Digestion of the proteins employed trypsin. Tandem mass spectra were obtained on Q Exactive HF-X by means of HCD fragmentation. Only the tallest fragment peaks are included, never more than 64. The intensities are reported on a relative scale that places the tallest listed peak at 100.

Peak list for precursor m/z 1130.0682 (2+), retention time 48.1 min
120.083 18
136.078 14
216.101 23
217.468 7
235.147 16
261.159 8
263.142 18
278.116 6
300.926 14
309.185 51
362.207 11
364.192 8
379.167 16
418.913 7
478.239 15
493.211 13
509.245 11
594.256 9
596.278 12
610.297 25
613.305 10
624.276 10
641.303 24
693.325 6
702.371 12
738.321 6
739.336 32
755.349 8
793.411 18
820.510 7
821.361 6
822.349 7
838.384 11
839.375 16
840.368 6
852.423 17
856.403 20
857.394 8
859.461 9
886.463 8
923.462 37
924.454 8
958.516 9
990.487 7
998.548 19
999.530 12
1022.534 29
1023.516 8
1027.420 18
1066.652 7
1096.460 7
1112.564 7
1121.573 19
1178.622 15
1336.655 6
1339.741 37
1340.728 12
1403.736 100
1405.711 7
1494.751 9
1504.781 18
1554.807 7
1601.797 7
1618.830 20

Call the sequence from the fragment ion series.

At charge 2+, a precursor m/z of 1130.0682 gives a neutral mass of 2258.122 Da.

The y series is read from the C-terminus and starts from water plus a proton (19.018):
y2 261.159: +242.141 = a gap that may be E + L/I, or K + N (this step gives no order)
y3 362.207: +101.048 = T
y4 509.245: +147.038 = M(+15.99)
y5 610.297: +101.052 = T
y6 739.336: +129.039 = E
y7 852.423: +113.087 = L/I
y8 923.462: +71.039 = A
y9 1022.534: +99.072 = V
y? 1178.622: +156.088 = a gap that may be R, or G + V (this step gives no order)
y? 1403.736: +225.114 = a gap that may be P + Q (this step gives no order)
y? 1504.781: +101.045 = T
y? 1618.830: +114.049 = N
Remainder from the last y ion to MH+: 640.30 = an open gap

Reading the b ions from the N-terminus, with a proton (1.007) as the start:
b2 263.142: +262.135 = a gap that may be V + Y (this step gives no order)
b3 364.192: +101.050 = T
b4 478.239: +114.047 = N
b5 641.303: +163.064 = Y
b6 755.349: +114.046 = N
b7 856.403: +101.054 = T
b? 1336.655: +480.252 = an open gap

Putting the steps together: (262.135 Da)TNYNT(225.114 Da)(156.088 Da)VALETM(ox)T(242.141 Da). This is not a full sequence. L stands for leucine or isoleucine, which have the same mass.

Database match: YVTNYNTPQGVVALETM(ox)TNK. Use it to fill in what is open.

- YV: calculated 262.132, observed 262.135
- PQ: calculated 225.111, observed 225.114
- GV: calculated 156.090, observed 156.088
- NK: calculated 242.138, observed 242.141
Peptide mass: 2258.089 Da (calculated).

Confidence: 99%
Assignments:
261.159	y(2)
362.207	y(3)
509.245	y(4)
610.297	y(5)
739.336	y(6)
852.423	y(7)
923.462	y(8)
1022.534	y(9)
1178.622	y(11)
1403.736	y(13)
702.371	y(13)++
1504.781	y(14)
1618.830	y(15)
263.142	b(2)
364.192	b(3)
478.239	b(4)
641.303	b(5)
755.349	b(6)
856.403	b(7)
1336.655	b(12)
859.461	y(8)-CH4SO
1339.741	y(13)-CH4SO
1601.797	y(15)-NH3
990.487	y(18)-NH3++
624.276	b(5)-NH3
738.321	b(6)-NH3
838.384	b(7)-H2O
839.375	b(7)-NH3
235.147	a(2)
613.305	a(5)
216.101	internal-TN
278.116	internal-NY
379.167	internal-TNY
493.211	internal-TNYN
136.078	imm(Y)